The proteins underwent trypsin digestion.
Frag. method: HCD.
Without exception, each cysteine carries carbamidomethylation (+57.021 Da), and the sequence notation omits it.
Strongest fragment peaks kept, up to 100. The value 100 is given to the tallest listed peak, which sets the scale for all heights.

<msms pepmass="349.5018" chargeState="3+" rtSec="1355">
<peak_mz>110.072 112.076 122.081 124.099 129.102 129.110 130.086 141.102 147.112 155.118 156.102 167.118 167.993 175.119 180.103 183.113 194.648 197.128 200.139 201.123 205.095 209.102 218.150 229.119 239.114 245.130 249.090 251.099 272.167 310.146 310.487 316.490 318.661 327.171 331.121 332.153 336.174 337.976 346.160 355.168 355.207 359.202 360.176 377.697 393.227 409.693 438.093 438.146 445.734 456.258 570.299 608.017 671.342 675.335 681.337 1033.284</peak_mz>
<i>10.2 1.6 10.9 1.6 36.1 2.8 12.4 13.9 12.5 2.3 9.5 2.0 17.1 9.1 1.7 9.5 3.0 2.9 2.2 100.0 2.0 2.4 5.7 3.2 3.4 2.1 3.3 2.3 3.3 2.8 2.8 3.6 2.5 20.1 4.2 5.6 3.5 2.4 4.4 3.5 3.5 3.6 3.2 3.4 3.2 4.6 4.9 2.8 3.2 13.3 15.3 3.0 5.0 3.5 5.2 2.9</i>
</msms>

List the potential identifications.
DIM[+15.9949]TNTHAK
Reliability: high, 99%

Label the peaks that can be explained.
110.072 imm H; 129.102 y1-H2O; 130.086 y1-NH3; 147.112 y1; 200.139 y2-H2O; 201.123 a2; 209.102 internal HA; 218.150 y2; 229.119 b2; 239.114 internal TH; 249.090 internal M[+15.9949]T; 327.171 y6-H2O++; 336.174 y6++; 355.207 y3; 377.697 y7-CH4SO++; 409.693 y7++; 456.258 y4; 570.299 y5; 671.342 y6